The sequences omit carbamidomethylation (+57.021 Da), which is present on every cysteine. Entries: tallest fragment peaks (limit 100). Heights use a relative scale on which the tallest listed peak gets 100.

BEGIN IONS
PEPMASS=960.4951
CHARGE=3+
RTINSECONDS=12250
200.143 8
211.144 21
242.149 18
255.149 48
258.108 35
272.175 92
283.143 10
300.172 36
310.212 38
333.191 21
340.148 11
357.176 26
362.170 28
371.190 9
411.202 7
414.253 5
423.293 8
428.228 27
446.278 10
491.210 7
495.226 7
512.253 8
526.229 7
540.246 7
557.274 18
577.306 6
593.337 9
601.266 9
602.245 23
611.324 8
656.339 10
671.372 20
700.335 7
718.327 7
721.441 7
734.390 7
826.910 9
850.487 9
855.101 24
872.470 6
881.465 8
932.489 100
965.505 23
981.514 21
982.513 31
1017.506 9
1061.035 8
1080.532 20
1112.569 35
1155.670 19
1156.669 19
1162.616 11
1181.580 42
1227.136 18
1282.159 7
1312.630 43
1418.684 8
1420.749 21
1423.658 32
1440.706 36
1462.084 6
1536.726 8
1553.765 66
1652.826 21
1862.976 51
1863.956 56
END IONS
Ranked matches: {"WLQEVFDVPLVIQMTDDEKFLWK": "99%"}
Modified residues: none; Error: +0.7 ppm; Bonds covered: 18 of 22; Species: Caenorhabditis elegans; Observed mass: 2878.463 Da; Order not shown by the fragments: W1-L2, F6-D7, P9-L10, W22-K23
Fragment annotation:
a(2)	272.18
y(12)	1553.77
y(15)	1862.98
y(10)	1312.63
y(9)	1181.58
internal-VPL	310.21
b(2)	300.17
y(11)	1440.71
y(18)++	1112.57
internal-QE	258.11
y(11)-NH3	1423.66
internal-VFD	362.17
b(3)	428.23
internal-QEV	357.18
y(7)	965.51
internal-PL	211.14
y(2)	333.19
y(13)	1652.83
y(16)++	981.51
y(8)	1080.53
b(4)	557.27
internal-LQ	242.15
y(3)	446.28
b(5)	656.34
y(6)	850.49
y(4)	593.34
b(8)	1017.51
internal-LQE	371.19
y(13)++	826.91
internal-PLVI	423.29
y(12)-NH3	1536.73
b(3)-NH3	411.20
b(4)-NH3	540.25
internal-EVFD	491.21
y(21)-NH3++	1282.16
y(5)	721.44

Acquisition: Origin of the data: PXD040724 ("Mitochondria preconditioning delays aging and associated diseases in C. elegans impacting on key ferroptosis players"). Sample origin: Caenorhabditis elegans. The enzyme used for digestion was trypsin. Instrument of acquisition: Q Exactive.